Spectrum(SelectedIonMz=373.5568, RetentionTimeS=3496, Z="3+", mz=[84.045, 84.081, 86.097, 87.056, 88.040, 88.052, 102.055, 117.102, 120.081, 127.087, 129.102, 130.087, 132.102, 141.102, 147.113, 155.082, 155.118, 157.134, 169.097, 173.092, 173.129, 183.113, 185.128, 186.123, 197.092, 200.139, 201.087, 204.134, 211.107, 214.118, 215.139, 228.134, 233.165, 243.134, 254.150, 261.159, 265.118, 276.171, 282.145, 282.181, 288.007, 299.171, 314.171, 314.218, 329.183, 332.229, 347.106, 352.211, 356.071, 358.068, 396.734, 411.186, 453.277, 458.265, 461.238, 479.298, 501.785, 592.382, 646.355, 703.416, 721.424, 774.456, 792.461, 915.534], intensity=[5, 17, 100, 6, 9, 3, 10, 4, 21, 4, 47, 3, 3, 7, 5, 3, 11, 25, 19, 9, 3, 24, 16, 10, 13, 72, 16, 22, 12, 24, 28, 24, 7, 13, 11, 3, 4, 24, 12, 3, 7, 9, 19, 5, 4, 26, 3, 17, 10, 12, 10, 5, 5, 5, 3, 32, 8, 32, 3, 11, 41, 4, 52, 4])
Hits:
1. VNLAELFKGK 99%
Modifications: none
Theoretical neutral mass: 1117.6495 Da
Explained intensity: 82%
Backbone bonds with an ion: 8 of 9
Taxon: Homo sapiens
Observed mass: 1117.649 Da
Annotated peaks: imm. E-H2O 84.045, imm. K-NH3 84.081, imm. L/I 86.097, imm. N 87.056, imm. E 102.055, imm. F 120.081, y1-H2O 129.102, y1-NH3 130.087, y1 147.113, internal LA-CO 157.134, internal AE-CO 173.092, internal LA 185.128, a2 186.123, b2-NH3 197.092, internal NL-CO 200.139, internal AE 201.087, y2 204.134, b2 214.118, internal EL-CO 215.139, internal NL 228.134, internal LF-CO 233.165, internal EL 243.134, internal LF 261.159, internal FK 276.171, internal NLA 299.171, internal LAE 314.171, y3-H2O 314.218, y3 332.229, y6-H2O 2+ 352.211, y7 2+ 396.734, y8 2+ 453.277, b8 2+ 458.265, internal AELF 461.238, y4 479.298, y9-NH3 2+ 501.785, y5 592.382, y6-H2O 703.416, y6 721.424, y7-H2O 774.456, y7 792.461, b8 915.534

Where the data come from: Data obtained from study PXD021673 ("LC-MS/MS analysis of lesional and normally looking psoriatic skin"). Origin (species): Homo sapiens. Experimental condition: material: healthy skin; clinical group: healthy volunteer. Enzyme used for proteolysis: trypsin. The measurements used Q Exactive as the mass spectrometer and HCD for fragmentation.